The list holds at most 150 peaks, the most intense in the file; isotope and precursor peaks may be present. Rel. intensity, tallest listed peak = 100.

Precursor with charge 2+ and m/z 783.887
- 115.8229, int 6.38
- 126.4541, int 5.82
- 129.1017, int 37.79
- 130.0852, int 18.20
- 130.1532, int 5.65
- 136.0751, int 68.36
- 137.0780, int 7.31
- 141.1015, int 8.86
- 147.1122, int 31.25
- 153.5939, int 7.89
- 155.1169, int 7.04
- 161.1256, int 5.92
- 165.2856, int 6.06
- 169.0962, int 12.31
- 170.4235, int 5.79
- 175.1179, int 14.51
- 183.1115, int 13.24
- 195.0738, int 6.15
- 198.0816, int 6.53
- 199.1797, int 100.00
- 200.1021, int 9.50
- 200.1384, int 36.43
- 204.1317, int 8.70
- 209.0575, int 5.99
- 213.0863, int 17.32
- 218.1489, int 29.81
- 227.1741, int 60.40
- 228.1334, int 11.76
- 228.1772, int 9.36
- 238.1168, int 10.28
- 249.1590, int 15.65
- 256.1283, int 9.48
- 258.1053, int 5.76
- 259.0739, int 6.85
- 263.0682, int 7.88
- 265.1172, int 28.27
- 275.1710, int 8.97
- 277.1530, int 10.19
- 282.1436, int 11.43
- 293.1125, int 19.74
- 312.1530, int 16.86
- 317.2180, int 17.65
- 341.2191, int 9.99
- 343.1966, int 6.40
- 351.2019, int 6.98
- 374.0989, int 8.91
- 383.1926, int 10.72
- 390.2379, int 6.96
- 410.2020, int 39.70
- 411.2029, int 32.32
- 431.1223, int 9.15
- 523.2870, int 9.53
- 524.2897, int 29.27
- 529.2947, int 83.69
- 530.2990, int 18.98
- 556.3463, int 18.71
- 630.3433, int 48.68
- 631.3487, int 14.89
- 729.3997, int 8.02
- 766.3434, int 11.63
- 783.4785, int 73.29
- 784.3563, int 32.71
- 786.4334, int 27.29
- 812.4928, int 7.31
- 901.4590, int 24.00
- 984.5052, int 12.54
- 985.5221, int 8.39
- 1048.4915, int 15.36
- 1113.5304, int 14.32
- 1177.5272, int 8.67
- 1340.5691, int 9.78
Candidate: ILYEM(+15.99)DGVTPDVAK (secure, 99%)
Mods: oxidation on M5 | Matched intensity: 60% | Bond coverage: 10 of 13 | Source protein: Large ribosomal subunit protein uL16 (rplP, A0A0K2G9J2) | Species: Nitrospira moscoviensis | Neutral mass: 1565.759 Da
Matched peaks:
| m/z | ion |
|---|---|
| 129.1017 | y1-H2O |
| 130.0852 | y1-NH3 |
| 136.0751 | immonium Y |
| 137.0780 | immonium Y iso1 |
| 147.1122 | y1 |
| 199.1797 | a2 |
| 200.1384 | y2-H2O |
| 213.0863 | PD internal |
| 218.1489 | y2 |
| 227.1741 | b2 |
| 228.1772 | b2 iso1 |
| 249.1590 | LY-CO internal |
| 263.0682 | M(+15.99)D internal |
| 265.1172 | YE-CO internal |
| 277.1530 | LY internal |
| 293.1125 | YE internal |
| 312.1530 | PDV internal |
| 317.2180 | y3 |
| 383.1926 | PDVA internal |
| 390.2379 | b3 |
| 529.2947 | y5 |
| 530.2990 | y5 iso1 |
| 630.3433 | y6 |
| 631.3487 | y6 iso1 |
| 786.4334 | y8 |
| 901.4590 | y9 |
| 1048.4915 | y10 |
| 1113.5304 | y11-CH4SO |
| 1177.5272 | y11 |

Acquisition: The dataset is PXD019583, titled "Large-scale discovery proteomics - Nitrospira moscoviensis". The sample was taken from Nitrospira moscoviensis. Sample conditions: run type: fraction series; strain: M-1; genome: NZ_CP011801.1; material: cells; medium: NOB mineral salts medium with nitrite; setting: membrane bioreactor, steady state; extract: soluble protein fraction, high pH reversed-phase fractionated; fraction: high pH fraction 3. enzyme=trypsin. Run on Q Exactive.